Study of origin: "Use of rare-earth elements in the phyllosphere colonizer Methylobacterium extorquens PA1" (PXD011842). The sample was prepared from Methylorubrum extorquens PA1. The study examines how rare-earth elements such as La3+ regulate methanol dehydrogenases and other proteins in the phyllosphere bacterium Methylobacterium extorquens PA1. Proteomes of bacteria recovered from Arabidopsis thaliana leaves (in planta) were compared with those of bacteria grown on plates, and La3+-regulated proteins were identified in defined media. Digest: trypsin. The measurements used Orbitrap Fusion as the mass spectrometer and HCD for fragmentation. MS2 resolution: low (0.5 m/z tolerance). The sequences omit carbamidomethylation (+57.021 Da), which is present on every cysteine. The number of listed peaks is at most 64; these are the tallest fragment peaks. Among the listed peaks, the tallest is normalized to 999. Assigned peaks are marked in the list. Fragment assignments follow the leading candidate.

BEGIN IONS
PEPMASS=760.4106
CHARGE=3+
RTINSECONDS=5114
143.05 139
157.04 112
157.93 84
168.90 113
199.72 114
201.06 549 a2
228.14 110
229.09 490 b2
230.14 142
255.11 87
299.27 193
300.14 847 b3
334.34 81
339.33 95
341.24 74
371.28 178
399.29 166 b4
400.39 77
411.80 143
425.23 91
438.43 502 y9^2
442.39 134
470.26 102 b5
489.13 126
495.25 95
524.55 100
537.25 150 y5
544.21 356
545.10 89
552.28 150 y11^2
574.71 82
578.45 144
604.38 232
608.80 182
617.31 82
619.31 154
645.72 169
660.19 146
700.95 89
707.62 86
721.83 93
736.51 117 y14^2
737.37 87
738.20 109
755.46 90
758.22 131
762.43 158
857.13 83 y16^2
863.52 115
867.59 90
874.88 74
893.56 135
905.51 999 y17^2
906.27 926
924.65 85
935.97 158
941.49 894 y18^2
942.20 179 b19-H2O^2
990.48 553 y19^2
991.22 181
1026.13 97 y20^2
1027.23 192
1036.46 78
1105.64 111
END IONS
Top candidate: DLAVAPQIRPDDIPAVASAGFR (99%)
Modifications: none | Elemental formula: C101H163N29O31 | Precursor mass error: +1.3 ppm | Explained intensity: 46% | Cleavages seen: 9 of 21